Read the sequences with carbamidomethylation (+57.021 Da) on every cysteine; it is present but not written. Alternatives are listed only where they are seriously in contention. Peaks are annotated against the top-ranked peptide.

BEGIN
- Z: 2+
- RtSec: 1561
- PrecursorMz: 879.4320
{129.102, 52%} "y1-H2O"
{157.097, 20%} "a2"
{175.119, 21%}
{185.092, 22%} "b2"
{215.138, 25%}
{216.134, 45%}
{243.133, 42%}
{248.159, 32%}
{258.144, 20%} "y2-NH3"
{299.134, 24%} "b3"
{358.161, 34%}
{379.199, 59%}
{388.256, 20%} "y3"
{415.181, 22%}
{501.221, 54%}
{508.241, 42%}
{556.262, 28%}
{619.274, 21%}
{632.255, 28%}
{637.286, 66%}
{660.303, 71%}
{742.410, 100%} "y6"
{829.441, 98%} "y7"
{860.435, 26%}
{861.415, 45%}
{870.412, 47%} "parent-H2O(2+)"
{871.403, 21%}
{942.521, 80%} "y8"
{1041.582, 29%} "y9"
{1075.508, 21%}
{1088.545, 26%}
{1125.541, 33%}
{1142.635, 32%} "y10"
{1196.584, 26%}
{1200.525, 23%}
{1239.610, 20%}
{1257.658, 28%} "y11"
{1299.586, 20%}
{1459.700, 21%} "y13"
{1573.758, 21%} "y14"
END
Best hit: SPNSDDTVLSPQELQK, 99%
Mods: none; Elemental formula: C73H120N20O30; Calculated mass: 1756.8479 Da; Share of listed intensity explained: 42%; Cleavages seen: 9 of 15; Source protein: Armadillo repeat-containing X-linked protein 3 (ARMCX3, Q9UH62); Position in protein: 110-125; Neutral mass: 1756.849 Da

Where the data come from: The sample was prepared from Homo sapiens. Recorded for this sample: run type: fraction series; strain: Hep3B; material: cells; health: hepatocellular carcinoma; method: Q Exactive, data-dependent LC-MS/MS; fraction: fraction 19. The peptide ions were fragmented by HCD.